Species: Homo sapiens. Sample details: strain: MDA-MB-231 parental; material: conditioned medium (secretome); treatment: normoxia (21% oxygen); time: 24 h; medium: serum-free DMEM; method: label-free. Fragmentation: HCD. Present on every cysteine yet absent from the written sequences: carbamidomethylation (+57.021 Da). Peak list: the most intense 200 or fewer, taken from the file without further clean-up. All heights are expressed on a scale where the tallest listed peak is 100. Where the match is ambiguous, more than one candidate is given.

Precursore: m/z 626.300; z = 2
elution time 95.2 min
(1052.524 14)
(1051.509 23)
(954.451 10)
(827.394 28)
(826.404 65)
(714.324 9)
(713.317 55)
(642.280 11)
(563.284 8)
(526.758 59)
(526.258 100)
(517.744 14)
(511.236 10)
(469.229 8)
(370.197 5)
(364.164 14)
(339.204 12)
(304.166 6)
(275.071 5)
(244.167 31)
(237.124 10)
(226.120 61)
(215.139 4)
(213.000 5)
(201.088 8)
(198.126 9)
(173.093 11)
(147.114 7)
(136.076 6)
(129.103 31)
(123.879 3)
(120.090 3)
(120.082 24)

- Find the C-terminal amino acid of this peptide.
  Residue: lysine (K).

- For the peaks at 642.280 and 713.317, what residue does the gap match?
  Here the gap is 71.037, a match for alanine (A) with its residue mass of 71.037.

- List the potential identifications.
  1. AEPQIAMFCGK (99%)

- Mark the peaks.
  147.11 = y1 | 364.16 = y3 | 511.24 = y4 | 642.28 = y5 | 713.32 = y6 | 826.40 = y7 | 954.45 = y8 | 1051.51 = y9 | 526.26 = y9^2+ | 201.09 = b2 | 129.10 = y1-18 | 517.74 = y9-17^2+ | 173.09 = a2 | 198.13 = internal-PQ-28 | 226.12 = internal-PQ | 339.20 = internal-PQI | 120.08 = imm F | 526.76 = y9^2+ iso1 | 714.32 = y6 iso1

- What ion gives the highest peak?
  That peak, m/z 526.258, is y9^2+: the last 9 residues (PQIAMFCGK), charge 2+.

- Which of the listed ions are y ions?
  y1, y3, y4, y5, y6, y7, y8 and y9.

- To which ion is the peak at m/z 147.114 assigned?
  That's y1 at m/z 147.114, in other words the last residue (K), charge 1+.

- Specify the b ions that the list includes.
  b2.